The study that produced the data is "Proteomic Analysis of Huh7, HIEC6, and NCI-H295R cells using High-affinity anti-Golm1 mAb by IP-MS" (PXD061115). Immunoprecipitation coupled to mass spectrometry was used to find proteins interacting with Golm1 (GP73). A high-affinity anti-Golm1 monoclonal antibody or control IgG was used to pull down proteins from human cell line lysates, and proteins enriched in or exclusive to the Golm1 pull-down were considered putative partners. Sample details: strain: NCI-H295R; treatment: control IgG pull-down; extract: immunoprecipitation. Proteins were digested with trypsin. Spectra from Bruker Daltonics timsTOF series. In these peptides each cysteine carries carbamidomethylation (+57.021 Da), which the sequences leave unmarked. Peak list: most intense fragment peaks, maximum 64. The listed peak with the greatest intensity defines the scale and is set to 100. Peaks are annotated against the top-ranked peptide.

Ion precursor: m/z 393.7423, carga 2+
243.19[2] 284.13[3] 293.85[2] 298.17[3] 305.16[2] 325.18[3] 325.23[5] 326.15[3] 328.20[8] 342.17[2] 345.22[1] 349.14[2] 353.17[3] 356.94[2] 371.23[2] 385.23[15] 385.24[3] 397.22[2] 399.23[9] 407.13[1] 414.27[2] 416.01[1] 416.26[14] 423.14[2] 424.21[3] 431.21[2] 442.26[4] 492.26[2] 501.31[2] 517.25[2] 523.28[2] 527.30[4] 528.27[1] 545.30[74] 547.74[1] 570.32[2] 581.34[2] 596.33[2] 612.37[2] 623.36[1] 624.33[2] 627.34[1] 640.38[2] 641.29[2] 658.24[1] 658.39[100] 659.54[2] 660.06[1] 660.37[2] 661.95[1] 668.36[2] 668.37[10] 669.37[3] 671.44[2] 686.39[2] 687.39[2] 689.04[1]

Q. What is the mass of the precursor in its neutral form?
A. In daltons, 785.470, from (m/z − 1.00728) × 2.

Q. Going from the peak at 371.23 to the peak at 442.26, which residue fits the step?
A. The step is 71.03; alanine (A) has residue mass 71.04 and matches it.

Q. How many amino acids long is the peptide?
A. 7 residues in total.

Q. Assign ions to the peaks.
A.
b6-NH3²⁺: 298.17
y3-NH3: 328.20
y3: 345.22
b3: 371.23
prec-NH3²⁺: 385.23
y4-NH3: 399.23
a4: 414.27
y4: 416.26
b4: 442.26
y5-H2O: 527.30
y5-NH3: 528.27
y5: 545.30
b6: 612.37
y6-H2O: 640.38
y6: 658.39

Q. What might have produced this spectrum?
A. KLEAGIR, 85%; else something unlisted, 15%

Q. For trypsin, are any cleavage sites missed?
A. n = 1; after K1.

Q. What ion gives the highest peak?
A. m/z 658.39 is labelled y6, which refers to the last 6 residues (LEAGIR), charge 1+.